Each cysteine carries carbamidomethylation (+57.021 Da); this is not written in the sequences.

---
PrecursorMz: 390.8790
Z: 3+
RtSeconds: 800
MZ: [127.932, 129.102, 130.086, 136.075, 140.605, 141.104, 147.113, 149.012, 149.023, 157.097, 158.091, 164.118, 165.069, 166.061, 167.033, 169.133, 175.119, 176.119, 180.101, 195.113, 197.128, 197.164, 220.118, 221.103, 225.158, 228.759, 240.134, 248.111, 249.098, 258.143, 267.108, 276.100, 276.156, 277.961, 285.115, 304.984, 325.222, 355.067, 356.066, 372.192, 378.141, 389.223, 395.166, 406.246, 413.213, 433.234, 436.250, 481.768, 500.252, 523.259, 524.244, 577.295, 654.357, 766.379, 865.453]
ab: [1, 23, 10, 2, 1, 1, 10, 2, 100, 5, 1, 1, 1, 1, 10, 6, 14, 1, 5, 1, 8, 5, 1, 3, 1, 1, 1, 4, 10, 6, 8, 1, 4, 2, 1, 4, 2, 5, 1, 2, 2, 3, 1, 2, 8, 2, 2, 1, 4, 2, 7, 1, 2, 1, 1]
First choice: KLM[Oxidation]QLQHEK (confidence 0.99)
Modifications: oxidation on M3
Elemental formula: C50H87N15O15S
Calculated mass: 1169.6227 Da
Intensity explained: 28%
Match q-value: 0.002
From protein: Coiled-coil domain-containing protein 6 (Ccdc6, D3YZP9)
Position in protein: 141-149
Protein's organism: Mus musculus
Order not fixed by the main ion series: K1-M3, L5-Q6
What each peak is:
mz,ion
147.113,y1
276.156,y2
413.213,y3
654.357,y5
389.223,b3
195.113,b3^2+
129.102,y1-H2O
130.086,y1-NH3
258.143,y2-H2O
523.259,y4-H2O
524.244,y4-NH3
865.453,y7-CH4SO
225.158,b2-NH3
325.222,b3-CH4SO
372.192,b3-NH3
500.252,b4-NH3

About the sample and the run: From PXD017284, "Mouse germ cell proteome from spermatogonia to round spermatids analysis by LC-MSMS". Source organism: Mus musculus. The peptides result from digestion with trypsin. Setup: Q Exactive HF, HCD.